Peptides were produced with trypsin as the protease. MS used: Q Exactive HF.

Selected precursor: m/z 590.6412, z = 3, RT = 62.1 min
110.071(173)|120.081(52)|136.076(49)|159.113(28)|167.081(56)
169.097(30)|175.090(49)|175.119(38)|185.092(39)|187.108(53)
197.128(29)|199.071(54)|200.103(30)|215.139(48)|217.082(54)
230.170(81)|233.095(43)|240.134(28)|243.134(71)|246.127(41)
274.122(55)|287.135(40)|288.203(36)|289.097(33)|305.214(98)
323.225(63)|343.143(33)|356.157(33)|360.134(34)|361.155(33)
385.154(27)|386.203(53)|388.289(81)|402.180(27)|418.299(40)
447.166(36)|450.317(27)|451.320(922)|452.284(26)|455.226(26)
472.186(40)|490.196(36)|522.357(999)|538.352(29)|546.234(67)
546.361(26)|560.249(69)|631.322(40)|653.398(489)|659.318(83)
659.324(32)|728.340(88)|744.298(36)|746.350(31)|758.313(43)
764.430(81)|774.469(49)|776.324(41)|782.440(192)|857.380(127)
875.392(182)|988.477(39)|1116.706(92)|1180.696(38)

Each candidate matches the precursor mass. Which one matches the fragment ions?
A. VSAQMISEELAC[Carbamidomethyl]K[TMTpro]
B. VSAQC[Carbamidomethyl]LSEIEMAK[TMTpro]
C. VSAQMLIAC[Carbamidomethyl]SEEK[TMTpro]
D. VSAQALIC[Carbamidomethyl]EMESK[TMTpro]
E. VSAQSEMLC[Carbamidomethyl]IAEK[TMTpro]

Best fit: B
Matched b and y ions: 3 for A, 11 for B, 3 for C, 4 for D and 3 for E.

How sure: near certain
Annotated peaks: {"y1": 451.320, "y2": 522.357, "y3": 653.398, "y4": 782.440, "b2": 187.108, "b4": 386.203, "b5": 546.234, "b6": 659.318, "b7": 746.350, "b8": 875.392, "b9": 988.477, "y4-H2O": 764.430, "b2-H2O": 169.097, "b3-H2O": 240.134, "b7-H2O": 728.340, "b8-H2O": 857.380, "a2": 159.113, "a6": 631.322, "int SE-H2O": 199.071, "int AQ": 200.103, "int EI-CO": 215.139, "int SE": 217.082, "int EI": 243.134, "int C[Carbamidomethyl]L-CO": 246.127, "int C[Carbamidomethyl]L": 274.122, "int SAQ": 287.135, "int QC[Carbamidomethyl]": 289.097, "int C[Carbamidomethyl]LS-H2O": 343.143, "int AQC[Carbamidomethyl]": 360.134, "int C[Carbamidomethyl]LS": 361.155, "int QC[Carbamidomethyl]L": 402.180, "int SAQC[Carbamidomethyl]": 447.166, "int C[Carbamidomethyl]LSE": 490.196, "cleaved tag": 305.214}